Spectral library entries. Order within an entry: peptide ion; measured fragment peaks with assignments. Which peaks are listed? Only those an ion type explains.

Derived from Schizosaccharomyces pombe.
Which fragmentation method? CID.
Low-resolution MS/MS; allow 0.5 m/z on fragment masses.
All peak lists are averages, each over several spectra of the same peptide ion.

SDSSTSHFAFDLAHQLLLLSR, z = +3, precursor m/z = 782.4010
488.4 10 y4
490.6 25 y8++
601.7 17 y5
686.3 18 y18+++
702.3 9 b7
714.8 63 y6
715.4 100 y19+++
816.4 13 b15++
822.9 15 y14++
842.6 35 y7
843.7 9 y7 M+1
849.5 11 b8
873.2 25 b16++
891.3 22 y15++
929.8 15 b17++
979.6 14 y8
985.0 13 y17++
1043.0 8 b19++
1072.2 18 y19++
1182.6 24 b11
1183.5 9 b11 M+1
1366.5 21 b13
Estimated confidence: 0.99

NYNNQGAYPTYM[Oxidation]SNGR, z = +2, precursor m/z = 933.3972
433.5 55 y4
580.4 13 y5
674.3 7 b6-NH3
745.5 93 b7-NH3
844.5 22 y7
907.4 100 b8-H2O
941.3 55 y8
1104.6 94 y9
1105.6 66 y9 M+1
1175.7 28 y10
1232.6 64 y11
1360.5 9 y12
Estimated confidence: 0.99

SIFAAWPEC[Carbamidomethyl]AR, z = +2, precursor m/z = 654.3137
330.2 3 b3-H2O
348.3 3 b3
401.2 19 b4-H2O
406.2 10 y3
419.2 5 b4
472.2 38 b5-H2O
473.4 4 b5-H2O M+1
490.3 19 b5
535.2 5 y4
554.5 29 y9++
632.2 97 y5
633.2 11 y5 M+1
658.4 7 b6-H2O
676.2 28 b6
677.2 7 b6 M+1
773.4 6 b7
818.3 100 y6
819.4 26 y6 M+1
889.4 24 y7
890.5 6 y7 M+1
960.4 11 y8
961.5 4 y8 M+1
1107.5 7 y9
Estimated confidence: 0.99

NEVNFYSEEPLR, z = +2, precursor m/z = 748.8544
244.1 10 b2
343.2 25 b3
385.3 42 y3
457.3 7 b4
514.3 41 y4
587.3 12 b5-NH3
604.3 26 b5
627.4 7 y10++
643.4 20 y5
730.4 100 y6
767.4 9 b6
893.4 88 y7
894.5 12 y7 M+1
966.3 10 b8-NH3
1040.5 39 y8
1041.5 7 y8 M+1
1095.4 16 b9-NH3
1112.4 23 b9
1113.5 6 b9 M+1
1137.6 6 y9-NH3
1154.5 95 y9
1155.6 15 y9 M+1
1236.6 6 y10-NH3
1253.5 48 y10
1254.6 9 y10 M+1
1322.6 9 b11
Estimated confidence: 0.99

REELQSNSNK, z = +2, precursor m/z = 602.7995
261.2 3 y2
286.2 3 b2
348.3 5 y3
415.2 10 b3
462.3 2 y4
528.2 14 b4
532.3 2 y5-NH3
549.4 10 y5
594.1 100 precursor-H2O++
594.6 37 precursor-NH3++
639.3 2 b5-NH3
656.3 37 b5
657.4 8 b5 M+1
725.4 2 b6-H2O
743.3 9 b6
744.4 3 b6 M+1
790.4 6 y7
791.4 2 y7 M+1
857.3 15 b7
858.3 8 b7 M+1
926.4 4 b8-H2O
944.4 11 b8
945.4 4 b8 M+1
1041.5 6 b9-NH3
1042.3 4 b9-NH3 M+1
1058.5 16 b9
Estimated confidence: 0.99

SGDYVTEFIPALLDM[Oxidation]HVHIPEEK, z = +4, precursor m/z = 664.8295
260.1 4 b3
423.1 3 b4
522.1 7 b5
549.4 56 y14+++
605.2 3 b6-H2O
623.3 4 b6
647.3 26 b12++
712.7 17 y18+++
738.9 3 y12++
745.7 17 y19+++ or b20-H2O+++
799.8 11 y20+++
823.0 100 y14++
838.3 12 y21+++
879.6 6 y15++
899.3 14 b8
994.4 3 b9-H2O
1017.5 4 y17++
1068.3 11 y18++
Estimated confidence: 0.99